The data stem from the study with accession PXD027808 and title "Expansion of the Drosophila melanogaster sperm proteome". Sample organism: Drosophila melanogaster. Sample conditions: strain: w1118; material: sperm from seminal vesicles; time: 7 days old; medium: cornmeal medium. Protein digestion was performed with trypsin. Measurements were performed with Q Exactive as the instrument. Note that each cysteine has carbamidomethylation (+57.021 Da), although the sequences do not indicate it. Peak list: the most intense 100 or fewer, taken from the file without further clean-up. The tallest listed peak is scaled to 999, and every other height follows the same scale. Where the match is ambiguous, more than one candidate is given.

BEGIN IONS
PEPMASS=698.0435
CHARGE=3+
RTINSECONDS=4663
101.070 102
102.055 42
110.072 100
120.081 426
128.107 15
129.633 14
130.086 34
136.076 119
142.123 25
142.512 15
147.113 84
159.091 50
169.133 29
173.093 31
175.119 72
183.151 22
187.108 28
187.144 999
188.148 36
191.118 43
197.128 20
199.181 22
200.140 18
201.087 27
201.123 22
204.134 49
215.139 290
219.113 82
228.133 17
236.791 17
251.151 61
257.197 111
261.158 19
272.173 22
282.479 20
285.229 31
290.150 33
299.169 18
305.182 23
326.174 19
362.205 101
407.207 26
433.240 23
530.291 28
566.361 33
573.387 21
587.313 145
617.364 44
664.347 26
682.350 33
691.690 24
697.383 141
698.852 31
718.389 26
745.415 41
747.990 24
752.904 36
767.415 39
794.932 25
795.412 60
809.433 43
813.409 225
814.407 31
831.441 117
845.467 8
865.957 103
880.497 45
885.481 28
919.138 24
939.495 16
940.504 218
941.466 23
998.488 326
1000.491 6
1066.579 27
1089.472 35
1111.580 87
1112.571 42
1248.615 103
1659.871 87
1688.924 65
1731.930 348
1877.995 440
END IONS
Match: TLFAALNLHLGGAPEGPAGTGK, secure
Precursor error: -1.3 ppm; Bonds covered: 17 of 21; Organism: Drosophila melanogaster; Neutral mass: 2091.109 Da; Residues whose order the peaks leave open: T1-L2, N7-L8, G12-A13, P14-E15
Identified fragments:
ion	m/z
a2	187.144
y20	1877.995
F immonium	120.081
y12	998.488
b2	215.139
y9	813.409
y7	587.313
y14	1248.615
b18++	865.957
b3	362.205
H immonium	110.072
y13	1111.580
b17	1659.871
y1	147.113
FA internal	219.113
LH internal	251.151
y2	204.134
b6	617.364
FA-CO internal	191.118
E immonium	102.055
a2 13C	188.148
y1-NH3	130.086
FAA internal	290.150
y9 13C	814.407
y4-NH3++	173.093
b19-H2O++	885.481
y2-NH3	187.108
y6	530.291
y9++	407.207
y17++	794.932
y11	941.466
b4	433.240
y3	305.182
b2-H2O	197.128
LF internal	261.158
LN-CO internal	200.140
ALN internal	299.169
LN internal	228.133
y20++	939.495